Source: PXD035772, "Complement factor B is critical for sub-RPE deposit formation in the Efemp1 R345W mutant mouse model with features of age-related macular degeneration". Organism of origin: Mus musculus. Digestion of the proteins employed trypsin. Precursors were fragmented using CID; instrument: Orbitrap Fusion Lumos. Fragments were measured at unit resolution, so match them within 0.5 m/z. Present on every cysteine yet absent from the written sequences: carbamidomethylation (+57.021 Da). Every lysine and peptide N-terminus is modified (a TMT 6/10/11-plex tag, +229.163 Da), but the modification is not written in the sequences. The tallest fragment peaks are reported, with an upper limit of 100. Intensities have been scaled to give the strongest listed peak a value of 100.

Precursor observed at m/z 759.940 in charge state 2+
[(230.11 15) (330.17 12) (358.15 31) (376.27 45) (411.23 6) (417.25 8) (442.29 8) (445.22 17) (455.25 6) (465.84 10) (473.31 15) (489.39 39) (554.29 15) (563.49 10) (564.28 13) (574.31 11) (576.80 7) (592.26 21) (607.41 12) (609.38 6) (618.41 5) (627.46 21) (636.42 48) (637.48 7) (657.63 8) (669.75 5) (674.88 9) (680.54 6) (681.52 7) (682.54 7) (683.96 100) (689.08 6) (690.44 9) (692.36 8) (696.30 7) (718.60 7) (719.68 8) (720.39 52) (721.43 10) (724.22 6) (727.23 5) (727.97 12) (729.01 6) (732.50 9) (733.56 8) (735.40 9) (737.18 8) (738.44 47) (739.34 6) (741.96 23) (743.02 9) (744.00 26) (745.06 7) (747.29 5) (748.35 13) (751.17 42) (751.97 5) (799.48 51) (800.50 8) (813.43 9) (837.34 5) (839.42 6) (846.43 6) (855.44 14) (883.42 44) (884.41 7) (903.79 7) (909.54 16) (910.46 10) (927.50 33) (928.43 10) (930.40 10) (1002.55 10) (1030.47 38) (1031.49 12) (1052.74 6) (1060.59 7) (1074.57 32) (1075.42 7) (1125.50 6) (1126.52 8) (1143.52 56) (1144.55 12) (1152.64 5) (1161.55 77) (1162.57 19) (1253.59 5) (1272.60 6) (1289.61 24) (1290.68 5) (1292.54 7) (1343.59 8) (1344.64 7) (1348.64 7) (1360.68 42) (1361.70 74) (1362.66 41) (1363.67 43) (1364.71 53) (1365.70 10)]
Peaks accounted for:
mz,ion
376.27,y1 +K
489.39,y2 +L
636.42,y3 +F
799.48,y4 +Y
927.50,y5 +Q
1074.57,y6 +F
1161.55,y7 +S
358.15,b1 +Q
445.22,b2 +S
592.26,b3 +F
720.39,b4 +Q
883.42,b5 +Y
1030.47,b6 +F
1143.52,b7 +L
618.41,y3-H2O
909.54,y5-H2O
574.31,b3-H2O
1125.50,b7-H2O
1126.52,b7-NH3
330.17,a1
417.25,a2
564.28,a3
692.36,a4
855.44,a5
751.17,precursor-H2O^2
637.48,y3 13C
721.43,b4 13C
800.50,y4 13C
884.41,b5 13C
928.43,y5 13C
1031.49,b6 13C
1075.42,y6 13C
1162.57,y7 13C
Sequence: QSFQYFLK 99%
Formula: C68[13C]8H113N13[15N]2O17 | Cleavages seen: 7 of 7 | Protein match: Regulator of G-protein signaling 9 (Rgs9, O54828) | Protein positions: 311-318 | Order taken from the database: none